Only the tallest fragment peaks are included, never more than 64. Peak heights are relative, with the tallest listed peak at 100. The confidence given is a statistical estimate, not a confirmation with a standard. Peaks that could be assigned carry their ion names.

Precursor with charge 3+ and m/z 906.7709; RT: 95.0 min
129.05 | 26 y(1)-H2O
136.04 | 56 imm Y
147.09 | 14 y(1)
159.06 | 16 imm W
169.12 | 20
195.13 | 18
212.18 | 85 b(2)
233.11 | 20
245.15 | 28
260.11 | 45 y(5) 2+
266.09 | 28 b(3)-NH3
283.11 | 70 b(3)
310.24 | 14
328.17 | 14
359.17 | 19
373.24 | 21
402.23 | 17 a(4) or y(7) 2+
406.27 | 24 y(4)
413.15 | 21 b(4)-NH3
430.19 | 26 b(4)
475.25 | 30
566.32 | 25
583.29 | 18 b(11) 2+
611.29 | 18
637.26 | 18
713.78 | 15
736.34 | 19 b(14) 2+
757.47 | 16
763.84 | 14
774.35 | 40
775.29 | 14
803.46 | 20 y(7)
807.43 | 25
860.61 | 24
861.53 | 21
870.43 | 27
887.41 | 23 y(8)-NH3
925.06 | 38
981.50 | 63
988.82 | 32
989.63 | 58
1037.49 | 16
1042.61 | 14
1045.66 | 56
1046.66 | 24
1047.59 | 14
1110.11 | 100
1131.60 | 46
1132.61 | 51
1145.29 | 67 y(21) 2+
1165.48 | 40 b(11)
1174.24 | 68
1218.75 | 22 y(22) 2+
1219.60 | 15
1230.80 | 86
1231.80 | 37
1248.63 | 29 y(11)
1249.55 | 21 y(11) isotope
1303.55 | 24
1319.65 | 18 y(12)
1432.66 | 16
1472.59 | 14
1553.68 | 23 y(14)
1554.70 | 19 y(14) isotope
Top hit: NPAFPVGGYYVAYAGWTTHFISDGK, confident, 99%
Mass error: -0.2 ppm | Share of listed intensity explained: 38% | Cleavages seen: 10 of 24 | Neutral mass: 2717.291 Da | Stretches of unproven order: N1-P2, P5-V11, A12-Y13, G15-T18, H19-F20, S22-G24

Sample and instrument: The biological source of the sample is Xenopus laevis. Sample conditions: material: egg extract; extract: biotinylated H3.3 N-terminal tail peptide pull-down, streptavidin beads. The protease used was trypsin. The instrument was Orbitrap Fusion, and the fragmentation method was HCD. Fragment masses are of low resolution, good to about 0.5 m/z.